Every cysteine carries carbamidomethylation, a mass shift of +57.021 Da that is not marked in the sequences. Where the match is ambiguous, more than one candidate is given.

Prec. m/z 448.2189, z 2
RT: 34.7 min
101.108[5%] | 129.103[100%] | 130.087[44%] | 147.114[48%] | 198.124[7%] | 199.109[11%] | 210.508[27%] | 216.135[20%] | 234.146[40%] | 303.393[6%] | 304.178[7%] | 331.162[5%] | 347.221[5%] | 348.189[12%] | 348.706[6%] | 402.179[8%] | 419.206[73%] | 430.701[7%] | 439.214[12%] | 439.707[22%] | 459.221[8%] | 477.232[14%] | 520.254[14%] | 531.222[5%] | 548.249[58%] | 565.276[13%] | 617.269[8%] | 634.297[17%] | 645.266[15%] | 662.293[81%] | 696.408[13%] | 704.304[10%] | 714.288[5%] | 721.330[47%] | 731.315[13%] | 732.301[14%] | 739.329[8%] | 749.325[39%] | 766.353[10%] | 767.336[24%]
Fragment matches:
147.114  y1 +K
234.146  y2 +S
348.189  y3 +N
477.232  y4 +E
739.329  y6 +FD
304.178  b2 +RF
419.206  b3 +D
548.249  b4 +E
662.293  b5 +N
749.325  b6 +S
129.103  y1-H2O
130.087  y1-NH3
216.135  y2-H2O
331.162  y3-NH3
459.221  y4-H2O
402.179  b3-NH3
531.222  b4-NH3
645.266  b5-NH3
731.315  b6-H2O
732.301  b6-NH3
520.254  a4
634.297  a5
721.330  a6
439.214  precursor-H2O++
439.707  precursor-NH3++
101.108  imm(K)
Plausible peptides: {"RFDENSK": "99%"}
Calculated monoisotopic mass: 894.4195 Da | Matched intensity: 83% | Bonds covered: 6 of 6 | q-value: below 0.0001 | Protein: NADH dehydrogenase [ubiquinone] 1 alpha subcomplex subunit 10, mitochondrial (ND-42, P91929) | Protein's organism: Drosophila melanogaster | Residues whose order the peaks leave open: none

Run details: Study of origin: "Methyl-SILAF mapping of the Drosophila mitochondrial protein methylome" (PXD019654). This one is from Drosophila melanogaster. Digested with trypsin. Tandem mass spectra were obtained by HCD.